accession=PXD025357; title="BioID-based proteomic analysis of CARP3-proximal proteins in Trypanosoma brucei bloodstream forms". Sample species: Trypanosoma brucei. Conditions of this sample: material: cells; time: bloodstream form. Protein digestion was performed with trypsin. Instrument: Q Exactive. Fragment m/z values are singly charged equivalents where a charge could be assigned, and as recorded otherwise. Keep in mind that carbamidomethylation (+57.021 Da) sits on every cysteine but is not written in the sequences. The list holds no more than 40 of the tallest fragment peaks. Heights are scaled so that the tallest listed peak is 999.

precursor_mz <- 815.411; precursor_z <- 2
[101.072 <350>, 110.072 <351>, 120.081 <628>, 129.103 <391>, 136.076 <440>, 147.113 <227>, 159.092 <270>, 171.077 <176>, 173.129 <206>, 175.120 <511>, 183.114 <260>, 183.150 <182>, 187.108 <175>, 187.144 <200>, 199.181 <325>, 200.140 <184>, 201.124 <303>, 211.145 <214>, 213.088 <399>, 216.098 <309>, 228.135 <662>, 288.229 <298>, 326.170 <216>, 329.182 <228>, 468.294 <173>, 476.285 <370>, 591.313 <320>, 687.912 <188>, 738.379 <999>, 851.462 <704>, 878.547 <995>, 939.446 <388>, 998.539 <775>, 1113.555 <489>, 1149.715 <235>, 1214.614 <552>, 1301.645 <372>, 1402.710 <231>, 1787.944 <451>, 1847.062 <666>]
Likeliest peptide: LNTSTDFLFDTLSR
Confidence: confident
Mods: none
Calculated monoisotopic mass: 1628.8046 Da
Share of listed intensity explained: 53%
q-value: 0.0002
From protein: Xaa-Pro dipeptidase (Tb09.211.4330, Q38D78)
Observed mass: 1628.807 Da
Peak annotations: y1 175.120, y4 476.285, y5 591.313, y6 738.379, y7 851.462, y8 998.539, y9 1113.555, y10 1214.614, y11 1301.645, y12 1402.710, b2 228.135, b3 329.182, a2 200.140, internal-LS-CO 173.129, internal-LS-H2O 183.114, internal-LS 201.124, internal-NT 216.098, imm. F 120.081